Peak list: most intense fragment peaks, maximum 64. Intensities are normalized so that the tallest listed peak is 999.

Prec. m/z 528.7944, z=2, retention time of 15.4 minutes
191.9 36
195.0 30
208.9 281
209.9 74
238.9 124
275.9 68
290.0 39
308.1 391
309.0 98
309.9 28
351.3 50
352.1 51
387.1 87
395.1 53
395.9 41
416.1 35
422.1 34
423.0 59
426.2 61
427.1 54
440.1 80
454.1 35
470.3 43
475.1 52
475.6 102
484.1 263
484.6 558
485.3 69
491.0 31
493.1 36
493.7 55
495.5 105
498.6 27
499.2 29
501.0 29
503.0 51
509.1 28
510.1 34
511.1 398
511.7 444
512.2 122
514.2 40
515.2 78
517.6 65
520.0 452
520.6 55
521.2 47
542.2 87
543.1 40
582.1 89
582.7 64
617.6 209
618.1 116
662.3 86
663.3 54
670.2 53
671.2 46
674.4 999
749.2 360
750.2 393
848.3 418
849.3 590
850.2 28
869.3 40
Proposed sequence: AHVSFKPTVA
Estimated probability: 99%
Modified residues: none | Theoretical neutral mass: 1055.5764 Da | Error: -2.0 ppm | Bonds covered: 6 of 9 | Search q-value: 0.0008 | Protein match: Inter-alpha-trypsin inhibitor heavy chain H2 (ITIH2, P19823) | Protein positions: 247-256 | Taxon: Homo sapiens
Peaks accounted for: 520.0 [p-H2O++]; 848.3 [y8+]; 750.2 [b7-NH3+]; 308.1 [b3+]; 749.2 [y7+]; 208.9 [b2+]; 484.1 [b9++ or y9-H2O++]; 387.1 [y4+]; 542.2 [b5+]; 662.3 [y6+]; 515.2 [y5+]; 670.2 [b6+]; 395.1 [b4+]; 514.2 [a5+]; 543.1 [b5+ isotope]; 493.1 [y9++]

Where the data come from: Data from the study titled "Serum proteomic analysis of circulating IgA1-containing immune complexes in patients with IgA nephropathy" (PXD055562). The sample was taken from Homo sapiens. Proteins were subjected to digestion with trypsin. The spectra were recorded on LTQ Orbitrap Velos. Fragment masses are of low resolution, good to about 0.5 m/z.